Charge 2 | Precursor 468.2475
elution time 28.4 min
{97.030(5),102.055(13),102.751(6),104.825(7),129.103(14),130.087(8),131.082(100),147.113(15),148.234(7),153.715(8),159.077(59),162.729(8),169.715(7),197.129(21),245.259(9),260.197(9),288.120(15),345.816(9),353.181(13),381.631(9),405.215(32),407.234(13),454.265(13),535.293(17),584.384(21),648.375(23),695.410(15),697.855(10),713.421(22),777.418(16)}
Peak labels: 102.055 -> E immonium | 129.103 -> y1-H2O | 130.087 -> y1-NH3 | 131.082 -> a2 | 147.113 -> y1 | 159.077 -> b2 | 260.197 -> y2 | 288.120 -> b3 | 407.234 -> y3 | 535.293 -> y4 | 648.375 -> y5 | 713.421 -> y6-CH4SO | 777.418 -> y6
Plausible peptides:
1) SAEIQM[Oxidation]LK: near certain, 99%
Calculated mass: 934.4794 Da
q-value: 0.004
Species: Mytilus edulis
Residues the ladder does not order: S1-A2

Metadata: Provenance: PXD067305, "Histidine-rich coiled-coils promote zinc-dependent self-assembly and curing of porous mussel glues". Source species: Mytilus edulis. Gel bands reduced with DTT, alkylated with iodoacetic acid, trypsin digested; nano-LC on Acclaim PepMap C18, 3 h 2-35% acetonitrile gradient; Orbitrap Fusion, MS1 120,000 resolution, HCD MS2 at top speed. The digestion used trypsin. The data come from Orbitrap Fusion.